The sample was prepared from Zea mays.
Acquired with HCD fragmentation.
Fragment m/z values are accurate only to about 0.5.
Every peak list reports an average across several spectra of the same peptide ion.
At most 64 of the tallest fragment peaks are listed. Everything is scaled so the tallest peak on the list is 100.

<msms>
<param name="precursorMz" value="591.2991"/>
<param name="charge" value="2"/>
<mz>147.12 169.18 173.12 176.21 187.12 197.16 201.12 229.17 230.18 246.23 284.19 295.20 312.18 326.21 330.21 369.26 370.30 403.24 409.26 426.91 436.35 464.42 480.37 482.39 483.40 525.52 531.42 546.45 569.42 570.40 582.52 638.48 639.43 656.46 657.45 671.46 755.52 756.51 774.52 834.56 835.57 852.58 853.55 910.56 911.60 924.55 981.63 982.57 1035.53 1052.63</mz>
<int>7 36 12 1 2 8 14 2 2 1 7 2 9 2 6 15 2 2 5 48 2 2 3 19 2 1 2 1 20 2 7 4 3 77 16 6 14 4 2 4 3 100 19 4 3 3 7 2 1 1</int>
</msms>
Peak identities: a2 (173.12), b2 (201.12), b3-H2O or y2 (312.18), b3 (330.21), y3 (369.26), y3 M+1 (370.30), b4-H2O (409.26), y8++ (426.91), y4-H2O (464.42), y4 (482.39), y4 M+1 (483.40), y5 (569.42), y5 M+1 (570.40), p-H2O++ (582.52), y6-H2O (638.48), y6 (656.46), y6 M+1 (657.45), y7 (755.52), y7 M+1 (756.51), y8-H2O (834.56), y8 (852.58), y8 M+1 (853.55), y9 (981.63), y9 M+1 (982.57)
Peptide matches: {"EAEPVSSLGHR": "very strong"}
Mods: none
Matched intensity: 79%
Backbone bonds with an ion: 7 of 10
Residues whose order the peaks leave open: E1-A2, G9-R11